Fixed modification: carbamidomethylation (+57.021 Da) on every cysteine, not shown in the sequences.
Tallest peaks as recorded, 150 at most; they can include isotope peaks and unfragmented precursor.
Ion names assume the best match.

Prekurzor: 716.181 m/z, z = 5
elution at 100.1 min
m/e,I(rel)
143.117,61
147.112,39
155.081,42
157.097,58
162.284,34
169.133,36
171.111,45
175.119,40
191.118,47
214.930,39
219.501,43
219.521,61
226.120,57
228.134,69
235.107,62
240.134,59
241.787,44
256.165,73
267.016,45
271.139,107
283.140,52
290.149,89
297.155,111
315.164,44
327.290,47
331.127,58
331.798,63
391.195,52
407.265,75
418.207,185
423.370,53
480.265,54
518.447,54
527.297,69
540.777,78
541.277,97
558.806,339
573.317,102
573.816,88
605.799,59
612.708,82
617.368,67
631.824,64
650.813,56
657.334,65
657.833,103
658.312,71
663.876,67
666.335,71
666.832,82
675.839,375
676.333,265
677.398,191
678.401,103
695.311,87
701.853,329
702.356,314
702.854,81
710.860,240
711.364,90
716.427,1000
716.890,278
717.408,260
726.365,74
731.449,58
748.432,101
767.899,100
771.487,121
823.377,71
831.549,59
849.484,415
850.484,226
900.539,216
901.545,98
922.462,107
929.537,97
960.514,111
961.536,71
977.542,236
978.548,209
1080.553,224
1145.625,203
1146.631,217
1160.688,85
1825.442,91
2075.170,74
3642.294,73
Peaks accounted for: y(1) = 147.112 | a(2) = 191.118 | internal GIG = 228.134 | internal PAA = 240.134 | internal GNV = 271.139 | internal NPA = 283.140 | b(3) = 290.149 | internal PAQ = 297.155 | internal TND = 331.127 | y(3) = 407.265 | internal GNVF = 418.207 | y(9)-H2O²⁺ = 480.265 | y(11)²⁺ = 573.317 | y(11)²⁺ iso1 = 573.816 | b(12)²⁺ = 631.824 | b(13)-H2O²⁺ = 666.335 | b(13)-NH3²⁺ = 666.832 | y(6) = 677.398 | y(6) iso1 = 678.401 | b(6) = 695.311 | b(14)-H2O²⁺ = 701.853 | b(14)-H2O²⁺ iso1 = 702.356 | b(14)-H2O²⁺ iso2 = 702.854 | b(14)²⁺ = 710.860 | b(14)²⁺ iso1 = 711.364 | y(7) = 748.432 | y(8) = 849.484 | y(8) iso1 = 850.484 | b(8) = 922.462 | y(9)-NH3 = 960.514 | y(9) = 977.542 | y(9) iso1 = 978.548 | y(11) = 1145.625 | y(11) iso1 = 1146.631
Proposed sequence: FAAEEFKVPAATSAIITNDGIGINPAQTAGNVFLK selected as M+1 85%
Modifications: none | From protein: Ubiquitin-fold modifier 1 (UFM1, P61960) | Location: 35-69 | Neutral mass: 3575.869 Da (M+1 peak) | Order not fixed by the main ion series: F1-A3, E4-F6, K7-V8, P9-T12, S13-A14, I15-N24, P25-A26, G30-V32, F33-L34

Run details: The sample comes from Homo sapiens. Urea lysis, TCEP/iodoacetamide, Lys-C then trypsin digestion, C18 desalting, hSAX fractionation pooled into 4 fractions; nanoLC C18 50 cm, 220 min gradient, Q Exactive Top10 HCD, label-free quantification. Recorded for this sample: strain: NB4; material: cells; medium: RPMI-1640; method: label-free nanoLC-MS/MS, Q Exactive, Top10 HCD. The peptides come from proteins digested with trypsin. The spectra were recorded with HCD fragmentation.